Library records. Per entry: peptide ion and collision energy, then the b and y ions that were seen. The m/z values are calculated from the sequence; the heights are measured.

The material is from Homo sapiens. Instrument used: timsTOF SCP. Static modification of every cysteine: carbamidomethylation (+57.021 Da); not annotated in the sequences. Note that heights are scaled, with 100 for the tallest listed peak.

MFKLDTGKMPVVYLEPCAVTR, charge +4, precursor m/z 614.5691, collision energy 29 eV
276.167;21 = y2
279.116;18 = b2
352.181;89 = y6 2+
375.235;44 = y3
407.211;44 = b3
446.272;27 = y4
520.295;29 = b4
606.303;66 = y5
624.828;39 = b11 2+
635.322;7 = b5
674.362;65 = b12 2+
703.356;100 = y6
736.370;58 = b6
755.893;60 = b13 2+
812.435;26 = b14 2+
832.398;31 = y7
860.450;56 = y15 2+
945.482;15 = y8

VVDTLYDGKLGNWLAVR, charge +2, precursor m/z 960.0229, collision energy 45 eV
415.219;21 = b4
458.309;68 = y4
528.303;96 = b5
691.366;77 = b6
815.452;89 = y7
928.536;100 = y8

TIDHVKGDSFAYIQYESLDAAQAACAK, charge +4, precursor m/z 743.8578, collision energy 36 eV
324.660;62 = y6 2+
330.166;47 = b3
378.181;50 = y3
449.218;78 = y4
467.225;55 = b4
520.255;81 = y5
550.772;70 = b10 2+
566.293;50 = b5
586.291;91 = b11 2+
648.313;31 = y6
667.822;60 = b12 2+
719.350;67 = y7
724.364;100 = b13 2+
788.394;67 = b14 2+
790.388;22 = y8
866.437;45 = b8
905.415;27 = y9
977.963;43 = b17 2+
1018.499;22 = y10
1105.531;16 = y11
1171.574;19 = b11

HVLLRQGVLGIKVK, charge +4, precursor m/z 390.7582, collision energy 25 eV
237.135;26 = b2
310.206;48 = b5 2+
350.219;31 = b3
374.235;20 = b6 2+
374.276;36 = y3
402.746;79 = b7 2+
452.280;100 = b8 2+
487.360;32 = y4
537.333;41 = b10 2+
544.382;43 = y5
619.404;17 = b5
657.466;22 = y6
662.445;46 = y12 2+
804.484;21 = b7
1073.658;19 = b10

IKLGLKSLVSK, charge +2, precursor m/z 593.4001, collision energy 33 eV
234.145;56 = y2
242.186;35 = b2
333.213;100 = y3
355.270;47 = b3
412.292;91 = b4
446.297;35 = y4
525.376;72 = b5
533.329;25 = y5
653.471;47 = b6
661.424;66 = y6
740.503;32 = b7
774.508;45 = y7
831.530;61 = y8
853.587;39 = b8
944.614;87 = y9
952.655;52 = b9
1039.687;26 = b10

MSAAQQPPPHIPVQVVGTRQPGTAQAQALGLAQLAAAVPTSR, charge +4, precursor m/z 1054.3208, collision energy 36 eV
460.251;48 = y4
489.213;49 = b5
507.291;74 = y10 2+
559.320;54 = y5
617.271;76 = b6
630.357;54 = y6
684.404;100 = y14 2+
701.394;79 = y7
772.431;48 = y8
1158.572;24 = b11